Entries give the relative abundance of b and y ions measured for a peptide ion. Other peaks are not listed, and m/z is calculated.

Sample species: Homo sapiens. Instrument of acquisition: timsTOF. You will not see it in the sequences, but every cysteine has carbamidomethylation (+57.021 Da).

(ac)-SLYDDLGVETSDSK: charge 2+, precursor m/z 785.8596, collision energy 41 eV
243.134	0.36 [b2]
406.197	0.61 [b3]
436.204	0.64 [y4]
521.224	0.29 [b4]
537.251	0.35 [y5]
636.251	0.05 [b5]
666.294	0.78 [y6]
749.335	0.23 [b6]
765.362	0.62 [y7]
806.357	0.54 [b7]
822.384	1.00 [y8]
935.468	0.49 [y9]
1034.468	0.12 [b9]
1050.495	0.51 [y10]
1165.522	0.22 [y11]
1328.585	0.21 [y12]
1441.669	0.05 [y13]

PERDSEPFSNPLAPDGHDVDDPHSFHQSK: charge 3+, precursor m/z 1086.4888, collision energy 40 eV
685.323	0.62 [b12^2]
714.305	1.00 [b6]
720.841	0.64 [b13^2]
803.356	0.41 [y14^2]
967.474	0.77 [y8]
1088.483	0.82 [b20^2]
1159.501	0.25 [b10]

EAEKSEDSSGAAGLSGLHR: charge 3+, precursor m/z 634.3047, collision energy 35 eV
482.283	0.70 [y4]
510.709	0.87 [b10^2]
513.278	0.27 [y11^2]
569.315	1.00 [y5]
682.399	0.55 [y6]
739.421	0.56 [y7]
789.326	0.86 [b7]
810.458	0.55 [y8]
938.517	0.71 [y10]
1025.549	0.87 [y11]
1091.449	0.74 [b11]

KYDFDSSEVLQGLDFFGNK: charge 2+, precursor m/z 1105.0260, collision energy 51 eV
407.193	0.70 [b3]
465.246	0.70 [y4]
554.261	1.00 [b4]
612.314	0.33 [y5]
669.288	0.31 [b5]
727.341	0.30 [y6]
756.320	0.58 [b6]
897.446	0.77 [y8]
1184.547	0.56 [b10]

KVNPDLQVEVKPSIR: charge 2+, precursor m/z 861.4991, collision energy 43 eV
342.214	0.49 [b3]
472.288	0.80 [y4]
554.293	0.39 [b5]
600.383	0.63 [y5]
667.377	1.00 [b6]
699.451	0.42 [y6]
795.436	0.51 [b7]
828.494	0.47 [y7]
894.504	0.41 [b8]
927.562	0.51 [y8]
1055.621	0.45 [y9]
1250.710	0.40 [b11]
1283.732	0.90 [y11]
1380.785	0.46 [y12]

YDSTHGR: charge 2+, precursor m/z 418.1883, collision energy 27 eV
279.098	0.42 [b2]
470.247	0.81 [y4]
557.279	0.52 [y5]
661.258	0.43 [b6]
672.306	1.00 [y6]

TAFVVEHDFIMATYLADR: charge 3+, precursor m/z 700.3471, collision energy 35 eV
290.146	0.65 [y2]
320.160	0.47 [b3]
419.229	0.38 [b4]
450.217	0.35 [b8^2]
474.267	0.63 [y4]
518.297	0.37 [b5]
527.273	0.12 [y9^2]
637.330	1.00 [y5]
681.332	0.79 [b12^2]
738.378	1.00 [y6]
809.415	0.12 [y7]
840.906	0.69 [y14^2]
899.426	0.15 [b8]
940.456	0.31 [y8]
963.975	0.31 [y16^2]
1046.494	0.22 [b9]
1053.540	0.06 [y9]
1159.578	0.30 [b10]

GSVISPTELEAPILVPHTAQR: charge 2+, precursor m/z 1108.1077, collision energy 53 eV
244.129	0.61 [b3]
357.213	0.98 [b4]
444.245	0.40 [b5]
475.262	0.34 [y4]
541.298	0.56 [b6]
612.321	0.74 [y5]
642.346	0.61 [b7]
709.374	1.00 [y6]
771.388	0.32 [b8]
808.442	0.81 [y7]
884.472	0.61 [b9]
921.526	0.35 [y8]
1013.515	0.32 [b10]
1084.552	0.44 [b11]
1131.663	0.07 [y10]
1202.700	0.20 [y11]
1331.743	0.40 [y12]

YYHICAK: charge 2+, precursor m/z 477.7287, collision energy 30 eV
218.150	0.24 [y2]
327.134	0.19 [b2]
378.181	1.00 [y3]
464.193	0.28 [b3]
491.265	0.52 [y4]
628.324	0.93 [y5]
737.308	0.16 [b5]
791.387	0.19 [y6]
808.345	0.33 [b6]

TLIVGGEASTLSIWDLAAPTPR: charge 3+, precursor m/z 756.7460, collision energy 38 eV
470.272	0.44 [y4]
484.313	1.00 [b5]
541.309	0.91 [y5]
612.346	0.60 [y6]
670.372	0.37 [y12^2]
725.430	0.21 [y7]
741.414	0.36 [b8]
828.446	0.45 [b9]
840.457	0.32 [y8]
1026.537	0.28 [y9]
1027.549	0.46 [y20^2]
1129.610	0.20 [b12]

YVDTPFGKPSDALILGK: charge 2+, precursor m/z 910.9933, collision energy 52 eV
204.134	0.54 [y2]
263.139	0.48 [b2]
317.218	1.00 [y3]
378.166	0.73 [b3]
430.302	0.41 [y4]
479.214	0.82 [b4]
543.386	0.37 [y5]
576.266	0.57 [b5]
614.424	0.62 [y6]
723.335	0.27 [b6]
729.451	0.66 [y7]
780.356	0.49 [b7]
816.483	0.36 [y8]
908.451	0.44 [b8]
913.535	0.80 [y9]
1005.504	0.35 [b9]
1041.630	0.30 [y10]
1098.652	0.31 [y11]
1207.563	0.35 [b11]
1245.720	0.40 [y12]
1278.600	0.38 [b12]
1342.773	0.89 [y13]
1391.684	0.45 [b13]
1443.821	0.17 [y14]
1504.768	0.25 [b14]

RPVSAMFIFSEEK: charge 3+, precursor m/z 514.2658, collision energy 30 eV
276.155	0.38 [y2]
405.198	0.31 [y3]
440.262	0.30 [b4]
492.230	0.65 [y4]
511.299	0.25 [b5]
639.298	0.68 [y5]
642.339	1.00 [b6]
752.383	0.45 [y6]
789.408	0.22 [b7]
899.451	0.25 [y7]
902.492	0.14 [b8]
1030.491	0.03 [y8]